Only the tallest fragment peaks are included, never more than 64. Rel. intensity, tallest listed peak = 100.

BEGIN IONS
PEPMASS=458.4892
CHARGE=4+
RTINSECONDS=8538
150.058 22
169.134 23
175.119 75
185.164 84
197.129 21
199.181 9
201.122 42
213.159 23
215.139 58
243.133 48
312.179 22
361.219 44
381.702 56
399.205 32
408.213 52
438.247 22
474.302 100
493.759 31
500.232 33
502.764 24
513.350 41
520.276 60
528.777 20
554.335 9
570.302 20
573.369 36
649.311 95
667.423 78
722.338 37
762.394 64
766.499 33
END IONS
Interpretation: VLGDDVDIEIIEAHHR
Reliability: 75%
Other candidates: VLGDDVDIEILEAHHR (25%)
Precursor neutral mass: 1829.928 Da
Interpreted peaks (best match): y1 at 175.119, a2 at 185.164, b2 at 213.159, internal IE-CO at 215.139, internal IE at 243.133, y2 at 312.179, y6++ at 381.702, y7++ at 438.247, y8-H2O++ at 493.759, b5 at 500.232, y8++ at 502.764, y4 at 520.276, y5 at 649.311, y6 at 762.394

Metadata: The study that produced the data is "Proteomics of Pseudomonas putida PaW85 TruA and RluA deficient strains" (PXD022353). Species of origin: Pseudomonas putida KT2440. Conditions of this sample: strain: PaW85 (KT2440 isogenic); material: whole cells; genotype: truA deletion; medium: M9 glucose + casamino acids; time: mid-log phase. The protease used was trypsin. The instrument was LTQ Orbitrap XL.